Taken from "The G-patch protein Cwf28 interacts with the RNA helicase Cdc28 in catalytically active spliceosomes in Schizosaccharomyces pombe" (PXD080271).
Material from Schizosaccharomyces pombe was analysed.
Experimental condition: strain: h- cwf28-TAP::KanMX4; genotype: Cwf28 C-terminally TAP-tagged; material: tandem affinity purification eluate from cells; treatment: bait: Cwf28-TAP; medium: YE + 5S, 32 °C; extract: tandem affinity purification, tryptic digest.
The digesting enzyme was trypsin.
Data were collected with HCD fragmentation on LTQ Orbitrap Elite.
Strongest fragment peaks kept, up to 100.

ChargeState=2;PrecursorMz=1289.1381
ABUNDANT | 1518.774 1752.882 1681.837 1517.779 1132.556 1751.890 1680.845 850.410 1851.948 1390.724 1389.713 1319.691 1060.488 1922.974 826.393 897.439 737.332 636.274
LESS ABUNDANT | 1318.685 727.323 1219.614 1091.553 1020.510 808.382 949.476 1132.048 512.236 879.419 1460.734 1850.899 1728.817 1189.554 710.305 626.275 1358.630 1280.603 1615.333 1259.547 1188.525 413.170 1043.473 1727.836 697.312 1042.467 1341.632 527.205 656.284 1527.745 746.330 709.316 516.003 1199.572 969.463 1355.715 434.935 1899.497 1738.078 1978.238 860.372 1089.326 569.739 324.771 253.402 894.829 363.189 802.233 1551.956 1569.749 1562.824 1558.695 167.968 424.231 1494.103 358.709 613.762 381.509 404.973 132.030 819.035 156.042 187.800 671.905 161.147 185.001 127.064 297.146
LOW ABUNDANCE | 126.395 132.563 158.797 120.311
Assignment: SINPDEAVAYGAAVQAAVLTGDTSEK (prob. 99%)
Molecular formula: C110H177N29O42
Mass error: +0.4 ppm
Intensity explained: 66%
Backbone bonds with an ion: 17 of 25
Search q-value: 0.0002
Protein: Probable heat shock protein ssa2 (ssa2, O59855)
Protein's organism: Schizosaccharomyces pombe
Peak labels:
363.189 y3
512.236 int. PDEAV
636.274 y6
656.284 b6
709.316 b7-18
710.305 b7-17
727.323 b7
737.332 y7
808.382 b8-18
826.393 b8
850.410 y8
879.419 b9-18
897.439 b9
949.476 y9
1020.510 y10
1042.467 b10-18
1043.473 b10-17
1060.488 b10
1091.553 y11
1132.048 y23^2
1219.614 y12
1280.603 parent-17^2
1318.685 y13
1319.691 y13 isotope
1341.632 b14-17
1389.713 y14
1390.724 y14 isotope
1460.734 y15
1517.779 y16
1518.774 y16 isotope
1680.845 y17
1681.837 y17 isotope
1727.836 b18
1751.890 y18
1752.882 y18 isotope